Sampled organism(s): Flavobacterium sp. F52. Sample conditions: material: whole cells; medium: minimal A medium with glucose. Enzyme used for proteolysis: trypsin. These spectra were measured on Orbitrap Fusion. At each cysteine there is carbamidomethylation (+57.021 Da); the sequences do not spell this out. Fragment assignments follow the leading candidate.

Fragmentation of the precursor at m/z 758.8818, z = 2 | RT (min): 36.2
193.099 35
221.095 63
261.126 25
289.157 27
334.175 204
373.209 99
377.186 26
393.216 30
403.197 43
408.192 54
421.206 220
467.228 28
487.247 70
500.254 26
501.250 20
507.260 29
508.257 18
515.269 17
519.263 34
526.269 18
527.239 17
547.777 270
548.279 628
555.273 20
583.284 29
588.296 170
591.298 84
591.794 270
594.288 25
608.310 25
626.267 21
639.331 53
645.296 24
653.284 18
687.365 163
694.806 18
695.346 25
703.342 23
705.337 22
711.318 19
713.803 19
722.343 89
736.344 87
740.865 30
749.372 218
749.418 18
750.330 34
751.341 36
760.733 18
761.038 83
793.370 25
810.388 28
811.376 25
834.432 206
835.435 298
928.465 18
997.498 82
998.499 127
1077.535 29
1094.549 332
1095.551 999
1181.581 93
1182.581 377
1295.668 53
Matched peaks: 508.257 (y(4)) | 519.263 (b(5)) | 548.279 (y(9)^2+) | 835.435 (y(7)) | 998.499 (y(8)) | 1077.535 (y(9)-18) | 1095.551 (y(9))
Proposed sequence: ANVHPYDVIVSM[Oxidation]R [90%]
Modifications: oxidation on M12
Molecular formula: C66H105N19O20S
Explained intensity: 34%
Bonds covered: 4 of 12
Source protein: DNA mismatch repair protein (UN65_07250, A0AAI8GAW9)
Location: 452-464
Order not fixed by the main ion series: A1-H4, D7-I9, V10-R13
Probably mixed in: GYLSPYFVTNPEK [z=2] - 334.175 (b(3)) | 373.209 (y(3)) | 421.206 (b(4)) | 588.296 (y(5)) | 687.365 (y(6)) | 834.432 (y(7)) | 997.498 (y(8)) | 1094.549 (y(9)) | 1181.581 (y(10))